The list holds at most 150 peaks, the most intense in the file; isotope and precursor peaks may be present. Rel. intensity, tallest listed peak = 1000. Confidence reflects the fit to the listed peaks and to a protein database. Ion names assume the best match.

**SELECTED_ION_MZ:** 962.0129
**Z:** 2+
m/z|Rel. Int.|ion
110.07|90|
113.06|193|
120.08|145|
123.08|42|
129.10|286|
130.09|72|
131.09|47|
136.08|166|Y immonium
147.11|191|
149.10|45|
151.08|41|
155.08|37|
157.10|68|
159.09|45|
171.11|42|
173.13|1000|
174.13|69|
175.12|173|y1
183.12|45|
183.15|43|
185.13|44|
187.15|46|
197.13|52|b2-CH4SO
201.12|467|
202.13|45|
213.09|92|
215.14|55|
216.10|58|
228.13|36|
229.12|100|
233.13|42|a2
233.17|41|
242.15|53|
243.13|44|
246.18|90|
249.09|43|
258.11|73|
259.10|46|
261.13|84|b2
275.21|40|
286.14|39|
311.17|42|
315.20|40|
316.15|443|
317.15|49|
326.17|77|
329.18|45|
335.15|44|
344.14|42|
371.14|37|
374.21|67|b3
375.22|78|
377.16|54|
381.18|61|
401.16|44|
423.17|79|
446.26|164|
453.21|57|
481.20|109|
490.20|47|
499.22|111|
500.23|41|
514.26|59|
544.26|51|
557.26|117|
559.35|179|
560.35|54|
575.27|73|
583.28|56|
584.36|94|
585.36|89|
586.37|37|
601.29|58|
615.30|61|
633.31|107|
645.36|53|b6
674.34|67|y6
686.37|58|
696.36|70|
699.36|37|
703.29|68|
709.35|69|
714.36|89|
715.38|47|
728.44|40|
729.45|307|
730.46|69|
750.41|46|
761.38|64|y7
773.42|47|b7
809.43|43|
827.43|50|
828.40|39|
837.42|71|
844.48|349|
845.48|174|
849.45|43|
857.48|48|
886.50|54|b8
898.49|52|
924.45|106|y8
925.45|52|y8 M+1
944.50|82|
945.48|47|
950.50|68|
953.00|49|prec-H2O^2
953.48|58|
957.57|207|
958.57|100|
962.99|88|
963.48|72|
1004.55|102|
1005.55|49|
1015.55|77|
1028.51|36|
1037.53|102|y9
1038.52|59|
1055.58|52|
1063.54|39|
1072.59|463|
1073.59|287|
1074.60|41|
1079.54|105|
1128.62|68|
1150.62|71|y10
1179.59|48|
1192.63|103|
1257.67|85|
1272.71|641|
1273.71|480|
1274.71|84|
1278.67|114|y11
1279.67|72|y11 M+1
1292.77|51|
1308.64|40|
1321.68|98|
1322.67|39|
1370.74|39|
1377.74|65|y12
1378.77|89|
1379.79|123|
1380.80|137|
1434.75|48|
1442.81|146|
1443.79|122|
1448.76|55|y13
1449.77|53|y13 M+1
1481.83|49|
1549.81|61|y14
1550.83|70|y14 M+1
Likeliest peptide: M(ox)LLTAVQLLYSPESSVR
Probability: 0.90
Alternative assignments: none
PTMs: oxidation on M1 | Formula: C85H143N21O27S | Protein: Nucleolar pre-ribosomal-associated protein 1 (URB1, O60287) | Residues: 1450-1466 | Species: Homo sapiens | Measured neutral mass: 1922.011 Da

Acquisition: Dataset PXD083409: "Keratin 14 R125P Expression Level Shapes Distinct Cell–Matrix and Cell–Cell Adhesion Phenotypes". Organism(s): Homo sapiens. The sample: material: integrin adhesion complexes from keratinocytes; time: 72 h culture; extract: DTBP-crosslinked integrin adhesion complex isolation, in-gel trypsin digestion. Protease for the digest: trypsin. Tandem mass spectra were obtained on Q Exactive HF.